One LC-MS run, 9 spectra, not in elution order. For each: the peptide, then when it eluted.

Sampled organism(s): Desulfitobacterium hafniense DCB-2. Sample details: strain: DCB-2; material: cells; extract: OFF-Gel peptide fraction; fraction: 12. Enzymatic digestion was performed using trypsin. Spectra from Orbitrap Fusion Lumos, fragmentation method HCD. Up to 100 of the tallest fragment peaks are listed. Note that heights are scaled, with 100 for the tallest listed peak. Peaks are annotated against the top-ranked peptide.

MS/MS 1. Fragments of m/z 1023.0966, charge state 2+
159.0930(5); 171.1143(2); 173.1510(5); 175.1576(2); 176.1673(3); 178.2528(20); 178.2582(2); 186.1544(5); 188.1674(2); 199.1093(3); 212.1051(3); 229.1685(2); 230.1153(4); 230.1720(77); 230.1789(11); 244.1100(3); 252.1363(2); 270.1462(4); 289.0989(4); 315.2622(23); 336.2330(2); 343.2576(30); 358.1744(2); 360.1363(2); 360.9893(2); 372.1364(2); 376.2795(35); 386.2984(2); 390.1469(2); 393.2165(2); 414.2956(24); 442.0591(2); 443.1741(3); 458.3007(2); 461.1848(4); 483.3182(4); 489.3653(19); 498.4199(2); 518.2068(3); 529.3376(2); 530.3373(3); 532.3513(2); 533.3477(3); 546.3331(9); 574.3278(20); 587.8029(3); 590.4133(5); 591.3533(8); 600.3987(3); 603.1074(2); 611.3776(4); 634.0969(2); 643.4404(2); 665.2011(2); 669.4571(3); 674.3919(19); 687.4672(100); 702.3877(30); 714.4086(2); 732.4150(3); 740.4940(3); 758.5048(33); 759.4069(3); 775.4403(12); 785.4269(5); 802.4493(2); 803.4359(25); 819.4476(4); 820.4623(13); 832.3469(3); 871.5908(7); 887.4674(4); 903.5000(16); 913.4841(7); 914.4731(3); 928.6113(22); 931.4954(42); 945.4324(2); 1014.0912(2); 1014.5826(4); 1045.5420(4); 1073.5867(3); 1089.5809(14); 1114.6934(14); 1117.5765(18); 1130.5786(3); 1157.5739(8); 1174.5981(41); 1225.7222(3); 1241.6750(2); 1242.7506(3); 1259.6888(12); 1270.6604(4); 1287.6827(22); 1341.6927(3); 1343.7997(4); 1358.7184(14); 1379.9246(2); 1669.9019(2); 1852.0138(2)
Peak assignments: 159.0930 immonium W | 171.1143 GL internal | 199.1093 PT internal | 212.1051 QT-H2O internal | 230.1153 QT internal | 230.1720 intact tag | 244.1100 WG internal | 252.1363 APT-H2O internal | 270.1462 APT internal | 289.0989 C[+57.0215]Q internal | 315.2622 a1 | 343.2576 b1 | 358.1744 QTQ internal | 360.1363 AC[+57.0215]Q internal | 372.1364 C[+57.0215]QT-H2O internal | 376.2795 y1 | 386.2984 a2 | 390.1469 C[+57.0215]QT internal | 414.2956 b2 | 461.1848 AC[+57.0215]QT internal | 489.3653 y2 | 518.2068 C[+57.0215]QTQ internal | 546.3331 a3 | 574.3278 b3 | 590.4133 y3 | 669.4571 y4-H2O | 674.3919 a4 | 687.4672 y4 | 702.3877 b4 | 740.4940 y5-H2O | 758.5048 y5 | 775.4403 a5 | 785.4269 b5-H2O | 803.4359 b5 | 871.5908 y6 | 903.5000 a6 | 913.4841 b6-H2O | 914.4731 b6-NH3 | 928.6113 y7 | 931.4954 b6 | 1014.0912 prec-H2O^2 | 1014.5826 prec-NH3^2 | 1089.5809 a7 | 1114.6934 y8 | 1117.5765 b7 | 1157.5739 b8-NH3 | 1174.5981 b8 | 1225.7222 y9-NH3 | 1242.7506 y9 | 1259.6888 a9 | 1270.6604 b9-NH3 | 1287.6827 b9 | 1341.6927 b10-NH3 | 1343.7997 y10 | 1358.7184 b10 | 1669.9019 b13
Top hit: [+229.1629]-IAC[+57.0215]QTQWGLAPTLK[+229.1629] (prob. 99%)
tR = 100.1 min

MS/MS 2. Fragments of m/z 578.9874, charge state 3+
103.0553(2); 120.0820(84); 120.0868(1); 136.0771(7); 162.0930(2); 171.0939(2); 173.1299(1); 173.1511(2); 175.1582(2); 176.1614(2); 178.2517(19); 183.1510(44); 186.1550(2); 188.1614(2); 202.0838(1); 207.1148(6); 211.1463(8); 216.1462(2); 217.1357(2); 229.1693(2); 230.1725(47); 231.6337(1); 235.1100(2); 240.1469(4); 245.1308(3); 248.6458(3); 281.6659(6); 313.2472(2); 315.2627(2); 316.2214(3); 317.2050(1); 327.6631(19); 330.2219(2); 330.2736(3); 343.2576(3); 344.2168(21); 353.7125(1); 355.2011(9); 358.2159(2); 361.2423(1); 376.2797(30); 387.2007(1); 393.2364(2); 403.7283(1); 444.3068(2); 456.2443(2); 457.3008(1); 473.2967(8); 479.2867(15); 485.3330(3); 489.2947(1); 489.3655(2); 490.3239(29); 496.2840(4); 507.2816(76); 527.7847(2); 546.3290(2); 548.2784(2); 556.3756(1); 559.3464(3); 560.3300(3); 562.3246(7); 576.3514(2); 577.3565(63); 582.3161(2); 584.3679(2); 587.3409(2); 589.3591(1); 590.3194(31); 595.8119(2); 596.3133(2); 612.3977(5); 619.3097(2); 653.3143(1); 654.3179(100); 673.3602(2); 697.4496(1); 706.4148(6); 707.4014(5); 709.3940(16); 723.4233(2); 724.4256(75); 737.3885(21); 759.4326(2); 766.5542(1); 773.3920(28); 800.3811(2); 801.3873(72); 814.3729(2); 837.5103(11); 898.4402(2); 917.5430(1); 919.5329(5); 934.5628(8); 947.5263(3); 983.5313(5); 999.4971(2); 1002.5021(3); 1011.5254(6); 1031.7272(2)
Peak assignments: 120.0820 immonium F | 136.0771 immonium Y | 183.1510 PI-CO internal | 202.0838 SN internal | 207.1148 FS-CO internal | 211.1463 PI internal | 217.1357 FP-CO internal | 230.1725 intact tag | 235.1100 FS internal | 245.1308 FP internal | 316.2214 a1 | 344.2168 b1 | 353.7125 y4-H2O^2 | 358.2159 FPI internal | 376.2797 y1 | 473.2967 y2-NH3 | 479.2867 a2 | 490.3239 y2 | 507.2816 b2 | 559.3464 y3-H2O | 560.3300 y3-NH3 | 577.3565 y3 | 590.3194 b3-CH4SO | 654.3179 b3 | 706.4148 y4-H2O | 707.4014 y4-NH3 | 724.4256 y4 | 737.3885 b4-CH4SO | 773.3920 a4 | 801.3873 b4 | 837.5103 y5 | 898.4402 b5 | 917.5430 y6-NH3 | 934.5628 y6 | 947.5263 b6-CH4SO | 983.5313 a6 | 1011.5254 b6
Top hit: [+229.1629]-NYM[+15.9949]FPIFSNK[+229.1629] (prob. 99%)
tR = 100.5 min

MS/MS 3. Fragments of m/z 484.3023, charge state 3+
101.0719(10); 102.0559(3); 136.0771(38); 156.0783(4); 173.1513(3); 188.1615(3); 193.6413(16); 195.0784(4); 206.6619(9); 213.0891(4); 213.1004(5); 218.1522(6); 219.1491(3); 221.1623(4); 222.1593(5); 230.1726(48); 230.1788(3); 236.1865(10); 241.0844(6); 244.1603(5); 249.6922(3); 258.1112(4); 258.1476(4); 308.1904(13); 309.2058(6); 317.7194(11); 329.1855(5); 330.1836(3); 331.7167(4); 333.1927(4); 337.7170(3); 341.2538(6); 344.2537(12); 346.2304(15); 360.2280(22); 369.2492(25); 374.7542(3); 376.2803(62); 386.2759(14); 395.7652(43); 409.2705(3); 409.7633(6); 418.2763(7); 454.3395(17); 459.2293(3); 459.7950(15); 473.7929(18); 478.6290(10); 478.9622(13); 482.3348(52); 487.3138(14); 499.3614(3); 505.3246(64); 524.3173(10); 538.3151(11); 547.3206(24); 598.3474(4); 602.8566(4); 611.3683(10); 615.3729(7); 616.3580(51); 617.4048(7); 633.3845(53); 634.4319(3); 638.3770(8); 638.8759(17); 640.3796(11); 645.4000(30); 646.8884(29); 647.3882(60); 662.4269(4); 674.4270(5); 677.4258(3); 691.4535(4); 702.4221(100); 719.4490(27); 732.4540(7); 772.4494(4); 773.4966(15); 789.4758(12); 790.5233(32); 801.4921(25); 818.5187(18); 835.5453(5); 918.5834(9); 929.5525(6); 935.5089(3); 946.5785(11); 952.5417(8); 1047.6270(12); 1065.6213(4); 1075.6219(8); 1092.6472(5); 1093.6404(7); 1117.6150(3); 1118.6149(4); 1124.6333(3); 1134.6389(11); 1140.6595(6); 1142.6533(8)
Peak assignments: 101.0719 immonium Q | 102.0559 immonium E | 136.0771 immonium Y | 193.6413 b1^2 | 230.1726 intact tag | 244.1603 y2-H2O^2 | 258.1112 QE internal | 308.1904 y3-H2O^2 | 331.7167 b3^2 | 360.2280 b4^2 | 376.2803 y1 | 386.2759 b1 | 409.7633 b5^2 | 473.7929 b6^2 | 478.6290 prec-NH3^3 | 478.9622 prec-NH3^3 iso1 | 482.3348 b2-NH3 | 487.3138 y2-H2O | 499.3614 b2 | 505.3246 y2 | 524.3173 y7-H2O^2 | 538.3151 b7^2 | 615.3729 y3-H2O | 616.3580 y3-NH3 | 633.3845 y3 | 634.4319 a3 | 645.4000 b3-NH3 | 662.4269 b3 | 691.4535 a4 | 702.4221 b4-NH3 | 719.4490 b4 | 732.4540 y4 | 772.4494 y5-NH3 | 789.4758 y5 | 790.5233 a5 | 801.4921 b5-NH3 | 818.5187 b5 | 918.5834 a6 | 929.5525 b6-NH3 | 935.5089 y6-NH3 | 946.5785 b6 | 952.5417 y6 | 1047.6270 a7 | 1065.6213 y7 | 1075.6219 b7
Top hit: [+229.1629]-RIYGVQEK[+229.1629] (prob. 99%)
tR = 60.2 min

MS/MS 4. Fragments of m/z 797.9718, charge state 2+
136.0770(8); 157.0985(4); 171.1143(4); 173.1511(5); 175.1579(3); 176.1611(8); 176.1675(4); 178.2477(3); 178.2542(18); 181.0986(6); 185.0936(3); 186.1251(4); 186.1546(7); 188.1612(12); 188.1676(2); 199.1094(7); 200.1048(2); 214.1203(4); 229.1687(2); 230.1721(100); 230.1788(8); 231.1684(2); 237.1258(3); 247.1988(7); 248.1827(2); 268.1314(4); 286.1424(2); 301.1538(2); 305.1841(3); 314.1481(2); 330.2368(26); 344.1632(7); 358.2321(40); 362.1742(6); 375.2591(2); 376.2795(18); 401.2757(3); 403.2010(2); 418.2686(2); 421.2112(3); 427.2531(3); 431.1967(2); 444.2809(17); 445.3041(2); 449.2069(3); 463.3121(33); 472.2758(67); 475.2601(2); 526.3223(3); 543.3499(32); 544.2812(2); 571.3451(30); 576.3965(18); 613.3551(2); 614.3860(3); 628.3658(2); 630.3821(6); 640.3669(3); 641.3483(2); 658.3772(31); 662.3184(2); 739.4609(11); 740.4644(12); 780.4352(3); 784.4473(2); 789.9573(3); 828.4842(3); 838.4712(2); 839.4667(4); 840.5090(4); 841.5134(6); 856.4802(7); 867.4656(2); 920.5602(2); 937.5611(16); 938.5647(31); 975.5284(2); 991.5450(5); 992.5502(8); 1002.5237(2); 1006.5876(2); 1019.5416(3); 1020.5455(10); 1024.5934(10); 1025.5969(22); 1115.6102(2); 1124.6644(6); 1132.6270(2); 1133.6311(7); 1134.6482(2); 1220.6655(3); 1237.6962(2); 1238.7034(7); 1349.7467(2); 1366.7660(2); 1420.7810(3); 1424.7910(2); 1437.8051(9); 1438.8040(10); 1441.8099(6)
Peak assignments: 136.0770 immonium Y | 157.0985 SP-CO internal | 171.1143 PT-CO internal | 181.0986 PT-H2O internal | 185.0936 SP internal | 186.1251 NV-CO internal | 199.1094 PT internal | 214.1203 NV internal | 230.1721 intact tag | 268.1314 SPT-H2O internal | 286.1424 SPT internal | 301.1538 NVS internal | 330.2368 a1 | 344.1632 PTY-H2O internal | 358.2321 b1 | 362.1742 PTY internal | 376.2795 y1 | 444.2809 a2 | 445.3041 y2-H2O | 449.2069 SPTY internal | 463.3121 y2 | 472.2758 b2 | 475.2601 PTYL internal | 543.3499 a3 | 571.3451 b3 | 576.3965 y3 | 630.3821 a4 | 640.3669 b4-H2O | 641.3483 b4-NH3 | 658.3772 b4 | 739.4609 y4 | 828.4842 a6 | 838.4712 b6-H2O | 840.5090 y5 | 856.4802 b6 | 937.5611 y6 | 991.5450 a7 | 1002.5237 b7-NH3 | 1006.5876 y7-H2O | 1019.5416 b7 | 1024.5934 y7 | 1115.6102 b8-NH3 | 1132.6270 b8 | 1237.6962 y9
Top hit: [+229.1629]-QNVSPTYLSK[+229.1629] (prob. 99%)
tR = 73.1 min

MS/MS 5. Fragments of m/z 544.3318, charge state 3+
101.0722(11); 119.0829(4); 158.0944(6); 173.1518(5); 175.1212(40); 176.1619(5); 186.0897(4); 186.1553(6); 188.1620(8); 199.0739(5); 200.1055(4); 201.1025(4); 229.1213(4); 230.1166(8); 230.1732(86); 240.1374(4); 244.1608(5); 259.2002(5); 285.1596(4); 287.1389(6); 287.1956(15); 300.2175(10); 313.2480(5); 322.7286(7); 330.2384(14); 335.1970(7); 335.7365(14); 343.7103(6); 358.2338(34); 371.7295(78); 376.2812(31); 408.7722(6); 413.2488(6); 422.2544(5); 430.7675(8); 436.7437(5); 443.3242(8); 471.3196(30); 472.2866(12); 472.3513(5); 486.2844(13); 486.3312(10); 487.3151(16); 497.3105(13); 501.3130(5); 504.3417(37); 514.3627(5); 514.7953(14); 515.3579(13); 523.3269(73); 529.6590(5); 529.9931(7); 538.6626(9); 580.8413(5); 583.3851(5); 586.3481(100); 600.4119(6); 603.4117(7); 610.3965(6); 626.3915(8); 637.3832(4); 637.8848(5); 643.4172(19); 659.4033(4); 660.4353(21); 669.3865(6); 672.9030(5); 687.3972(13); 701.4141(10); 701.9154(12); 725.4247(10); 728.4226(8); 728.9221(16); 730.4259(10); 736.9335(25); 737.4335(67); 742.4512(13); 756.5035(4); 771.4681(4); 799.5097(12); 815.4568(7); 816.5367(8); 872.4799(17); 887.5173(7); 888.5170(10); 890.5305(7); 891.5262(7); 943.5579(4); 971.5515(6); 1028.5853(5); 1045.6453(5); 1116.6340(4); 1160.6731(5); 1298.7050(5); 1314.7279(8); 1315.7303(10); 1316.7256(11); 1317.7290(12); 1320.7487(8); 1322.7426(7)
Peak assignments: 101.0722 immonium Q | 158.0944 y1-NH3 | 175.1212 y1 | 230.1732 intact tag | 259.2002 a1 | 285.1596 QGV internal | 287.1389 TQG internal | 287.1956 b1 | 330.2384 a2 | 358.2338 b2 | 408.7722 y5^2 | 443.3242 a3 | 471.3196 b3 | 515.3579 y2-NH3 | 523.3269 y7^2 | 538.6626 prec-NH3^3 | 580.8413 y8^2 | 586.3481 b4 | 637.3832 y9^2 | 637.8848 y9^2 iso1 | 643.4172 y3-NH3 | 659.4033 a5 | 669.3865 b5-H2O | 672.9030 y10^2 | 687.3972 b5 | 799.5097 y5-NH3 | 815.4568 b6 | 816.5367 y5 | 872.4799 b7 | 943.5579 a8 | 971.5515 b8 | 1045.6453 y7 | 1160.6731 y8
Top hit: [+229.1629]-GALDTQGVQK[+229.1629]R (prob. 99%)
tR = 57.4 min

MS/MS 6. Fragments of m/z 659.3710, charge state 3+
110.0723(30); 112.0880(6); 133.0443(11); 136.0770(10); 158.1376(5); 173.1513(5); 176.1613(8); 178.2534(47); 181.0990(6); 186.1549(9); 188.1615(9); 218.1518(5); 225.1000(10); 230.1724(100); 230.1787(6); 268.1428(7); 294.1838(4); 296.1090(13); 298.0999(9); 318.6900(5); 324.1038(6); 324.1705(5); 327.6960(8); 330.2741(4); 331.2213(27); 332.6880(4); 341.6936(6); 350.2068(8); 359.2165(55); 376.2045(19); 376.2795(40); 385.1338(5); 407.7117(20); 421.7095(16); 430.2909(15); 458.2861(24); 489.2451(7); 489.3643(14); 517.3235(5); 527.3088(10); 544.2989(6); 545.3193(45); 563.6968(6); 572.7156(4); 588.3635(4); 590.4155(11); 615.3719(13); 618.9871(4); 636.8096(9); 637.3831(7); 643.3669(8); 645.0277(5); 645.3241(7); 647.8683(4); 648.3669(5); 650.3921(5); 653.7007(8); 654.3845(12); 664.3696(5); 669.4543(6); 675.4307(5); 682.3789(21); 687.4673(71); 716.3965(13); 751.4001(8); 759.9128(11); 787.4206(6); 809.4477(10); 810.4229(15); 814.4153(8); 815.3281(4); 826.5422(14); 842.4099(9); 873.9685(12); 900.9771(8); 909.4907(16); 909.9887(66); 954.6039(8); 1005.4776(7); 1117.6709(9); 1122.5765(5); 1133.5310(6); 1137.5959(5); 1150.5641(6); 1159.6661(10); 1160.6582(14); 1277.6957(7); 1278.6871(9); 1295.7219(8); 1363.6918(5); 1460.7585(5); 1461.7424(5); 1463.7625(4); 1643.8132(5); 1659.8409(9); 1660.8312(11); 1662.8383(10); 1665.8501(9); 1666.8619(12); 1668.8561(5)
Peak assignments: 110.0723 immonium H | 112.0880 immonium R-NH3 | 133.0443 immonium C(cam) | 136.0770 immonium Y | 225.1000 SH internal | 230.1724 intact tag | 296.1090 C[+57.0215]Y-CO internal | 298.0999 HC[+57.0215] internal | 324.1038 C[+57.0215]Y internal | 324.1705 VSH internal | 331.2213 a1 | 332.6880 b4-H2O^2 | 341.6936 b4^2 | 359.2165 b1 | 376.2795 y1 | 385.1338 SHC[+57.0215] internal | 421.7095 b5^2 | 430.2909 a2 | 458.2861 b2 | 489.3643 y2 | 517.3235 a3 | 527.3088 b3-H2O | 545.3193 b3 | 590.4155 y3 | 636.8096 b8-NH3^2 | 645.3241 b8^2 | 647.8683 y8^2 | 648.3669 y8^2 iso1 | 653.7007 prec-NH3^3 | 654.3845 a4 | 664.3696 b4-H2O | 669.4543 y4-H2O | 682.3789 b4 | 687.4673 y4 | 716.3965 y9^2 | 751.4001 y10-NH3^2 | 759.9128 y10^2 | 809.4477 y11^2 | 814.4153 a5 | 826.5422 y5-NH3 | 842.4099 b5 | 954.6039 y6-NH3 | 1005.4776 b6 | 1117.6709 y7-NH3 | 1133.5310 b7 | 1277.6957 y8-NH3
Top hit: [+229.1629]-EVSHC[+57.0215]YQRPTLK[+229.1629] (prob. 99%)
tR = 57.1 min

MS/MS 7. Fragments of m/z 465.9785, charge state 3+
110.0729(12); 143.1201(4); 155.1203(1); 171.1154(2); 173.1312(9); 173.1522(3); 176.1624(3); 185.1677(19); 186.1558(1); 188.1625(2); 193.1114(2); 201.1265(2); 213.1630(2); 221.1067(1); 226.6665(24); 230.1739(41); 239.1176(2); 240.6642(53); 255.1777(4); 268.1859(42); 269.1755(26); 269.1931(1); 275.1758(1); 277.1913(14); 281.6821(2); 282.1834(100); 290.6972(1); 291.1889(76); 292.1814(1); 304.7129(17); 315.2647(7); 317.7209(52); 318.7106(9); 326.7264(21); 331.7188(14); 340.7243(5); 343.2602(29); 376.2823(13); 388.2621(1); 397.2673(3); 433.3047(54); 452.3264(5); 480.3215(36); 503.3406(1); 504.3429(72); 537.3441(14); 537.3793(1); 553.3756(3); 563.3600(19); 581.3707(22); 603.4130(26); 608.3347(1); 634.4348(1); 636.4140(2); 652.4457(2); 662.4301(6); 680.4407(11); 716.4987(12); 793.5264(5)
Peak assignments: 110.0729 immonium H | 143.1201 VA-CO internal | 171.1154 VA internal | 173.1312 TV-CO internal | 185.1677 VL-CO internal | 201.1265 TV internal | 213.1630 VL internal | 221.1067 HT-H2O internal | 230.1739 intact tag | 239.1176 HT internal | 240.6642 b2^2 | 282.1834 b3-H2O^2 | 291.1889 b3^2 | 315.2647 a1 | 331.7188 b4-H2O^2 | 340.7243 b4^2 | 343.2602 b1 | 376.2823 y1 | 388.2621 b5-H2O^2 | 397.2673 b5^2 | 433.3047 y2 | 452.3264 a2 | 480.3215 b2 | 504.3429 y3 | 553.3756 a3 | 563.3600 b3-H2O | 581.3707 b3 | 603.4130 y4 | 652.4457 a4 | 662.4301 b4-H2O | 680.4407 b4 | 716.4987 y5 | 793.5264 b5
Top hit: [+229.1629]-IHTVLVAGK[+229.1629] (prob. 99%)
tR = 73.2 min

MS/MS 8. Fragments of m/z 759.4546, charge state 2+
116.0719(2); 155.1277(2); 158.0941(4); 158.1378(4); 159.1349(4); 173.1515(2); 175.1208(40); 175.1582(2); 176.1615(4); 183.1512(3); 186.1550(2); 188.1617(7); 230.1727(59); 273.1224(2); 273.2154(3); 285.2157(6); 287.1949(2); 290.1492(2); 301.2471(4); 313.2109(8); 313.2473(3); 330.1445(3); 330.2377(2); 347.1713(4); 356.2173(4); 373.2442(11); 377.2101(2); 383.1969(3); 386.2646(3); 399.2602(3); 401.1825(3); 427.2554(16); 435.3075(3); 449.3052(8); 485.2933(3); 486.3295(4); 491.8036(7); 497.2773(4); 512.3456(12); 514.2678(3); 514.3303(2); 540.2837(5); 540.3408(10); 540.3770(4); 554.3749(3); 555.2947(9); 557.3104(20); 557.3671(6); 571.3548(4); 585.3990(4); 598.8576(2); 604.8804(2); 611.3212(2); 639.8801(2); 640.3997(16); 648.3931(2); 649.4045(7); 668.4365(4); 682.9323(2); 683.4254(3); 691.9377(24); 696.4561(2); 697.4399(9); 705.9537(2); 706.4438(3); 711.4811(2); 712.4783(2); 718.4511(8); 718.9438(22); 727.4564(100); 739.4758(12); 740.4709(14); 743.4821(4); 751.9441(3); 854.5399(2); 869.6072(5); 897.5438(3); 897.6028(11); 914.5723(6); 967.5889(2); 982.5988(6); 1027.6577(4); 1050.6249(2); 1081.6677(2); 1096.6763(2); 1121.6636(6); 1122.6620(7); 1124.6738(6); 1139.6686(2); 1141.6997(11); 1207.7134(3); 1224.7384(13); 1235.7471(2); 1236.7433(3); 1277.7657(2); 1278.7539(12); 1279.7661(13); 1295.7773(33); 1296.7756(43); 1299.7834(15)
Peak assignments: 158.0941 y1-NH3 | 175.1208 y1 | 230.1727 intact tag | 273.1224 y2-NH3 | 290.1492 y2 | 330.1445 y3-NH3 | 347.1713 y3 | 377.2101 b1 | 427.2554 b2-CH4SO | 514.3303 y7^2 | 540.2837 y5-NH3 | 540.3408 b3-CH4SO | 557.3104 y5 | 571.3548 y8^2 | 727.4564 prec-CH4SO^2 | 897.5438 y6-NH3 | 897.6028 b4-CH4SO | 914.5723 y6 | 1027.6577 y7 | 1124.6738 y8-NH3 | 1141.6997 y8
Top hit: [+229.1629]-M[+15.9949]NIK[+229.1629]PLGDR (prob. 99%)
tR = 60.9 min

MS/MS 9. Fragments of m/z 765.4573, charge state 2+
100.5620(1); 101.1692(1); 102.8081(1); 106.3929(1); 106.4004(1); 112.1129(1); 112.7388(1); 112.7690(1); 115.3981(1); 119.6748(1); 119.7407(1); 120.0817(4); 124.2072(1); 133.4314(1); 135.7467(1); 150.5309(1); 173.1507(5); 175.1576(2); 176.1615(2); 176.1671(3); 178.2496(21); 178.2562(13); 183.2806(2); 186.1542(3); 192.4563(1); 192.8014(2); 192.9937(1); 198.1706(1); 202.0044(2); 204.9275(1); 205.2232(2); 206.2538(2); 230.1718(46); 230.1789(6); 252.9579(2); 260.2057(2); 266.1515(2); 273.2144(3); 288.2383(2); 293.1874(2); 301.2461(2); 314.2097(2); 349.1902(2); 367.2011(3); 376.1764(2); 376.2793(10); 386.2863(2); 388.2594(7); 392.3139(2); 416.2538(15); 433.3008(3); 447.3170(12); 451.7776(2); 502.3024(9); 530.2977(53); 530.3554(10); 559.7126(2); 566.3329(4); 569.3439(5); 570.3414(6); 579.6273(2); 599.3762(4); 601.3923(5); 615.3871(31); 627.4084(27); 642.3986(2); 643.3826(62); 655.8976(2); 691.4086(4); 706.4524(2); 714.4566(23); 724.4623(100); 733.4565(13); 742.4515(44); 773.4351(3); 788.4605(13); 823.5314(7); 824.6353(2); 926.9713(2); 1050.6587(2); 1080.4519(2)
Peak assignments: 230.1718 intact tag | 376.2793 y1 | 388.2594 a1 | 416.2538 b1 | 447.3170 y2 | 502.3024 a2 | 530.2977 b2 | 530.3554 y3-CH4SO | 615.3871 a3 | 627.4084 y4-CH4SO | 643.3826 b3 | 691.4086 y4 | 714.4566 a4 | 724.4623 y5-CH4SO | 733.4565 prec-CH4SO^2 | 742.4515 b4 | 788.4605 y5 | 823.5314 y6-CH4SO | 1050.6587 y8-CH4SO
Top hit: [+229.1629]-WNLVPPM[+15.9949]AK[+229.1629] (prob. 99%)
tR = 93.0 min